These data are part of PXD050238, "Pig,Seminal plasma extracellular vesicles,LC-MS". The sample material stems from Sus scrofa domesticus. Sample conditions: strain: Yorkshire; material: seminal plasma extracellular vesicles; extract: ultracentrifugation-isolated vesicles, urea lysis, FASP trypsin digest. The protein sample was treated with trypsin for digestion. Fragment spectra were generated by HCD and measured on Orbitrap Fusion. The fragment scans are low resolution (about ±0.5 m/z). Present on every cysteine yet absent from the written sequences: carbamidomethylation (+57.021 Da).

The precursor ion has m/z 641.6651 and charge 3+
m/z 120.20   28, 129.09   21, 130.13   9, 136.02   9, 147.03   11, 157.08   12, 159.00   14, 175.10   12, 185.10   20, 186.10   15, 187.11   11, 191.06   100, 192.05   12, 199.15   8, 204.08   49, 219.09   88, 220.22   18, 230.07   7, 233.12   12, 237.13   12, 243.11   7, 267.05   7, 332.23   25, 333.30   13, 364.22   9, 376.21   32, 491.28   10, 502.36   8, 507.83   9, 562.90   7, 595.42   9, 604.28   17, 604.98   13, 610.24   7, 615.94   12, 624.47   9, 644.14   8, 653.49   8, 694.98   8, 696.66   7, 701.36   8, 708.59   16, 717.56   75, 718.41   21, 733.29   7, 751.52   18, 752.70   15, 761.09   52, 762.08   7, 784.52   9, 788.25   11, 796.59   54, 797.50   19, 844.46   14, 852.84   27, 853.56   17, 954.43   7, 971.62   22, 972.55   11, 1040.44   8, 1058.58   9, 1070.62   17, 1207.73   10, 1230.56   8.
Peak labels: 191.06: a2, 219.09: b2, 717.56: y13(2+), 796.59: y15(2+), 761.09: y14(2+), 204.08: y2, 376.21: y4, 120.20: F immonium, 852.84: y16(2+), 332.23: b3, 971.62: y9, 129.09: y1-18, 1070.62: y10, 604.28: y6, 147.03: y1, 972.55: y9 isotope, 491.28: y5, 1207.73: y11, 507.83: y14(3+), 701.36: y7, 954.43: y9-17
Assignment: AFLASPEHVNRPIN[Deamidated]GN[Deamidated]GK, highly likely
Mods: deamidation on N14 and deamidation on N16
Error: +4.6 ppm
Share of listed intensity explained: 58%
Bonds covered: 13 of 17
Precursor neutral mass: 1921.973 Da
Residues the ladder does not order: A1-F2, P6-E7, N10-R11, G15-N16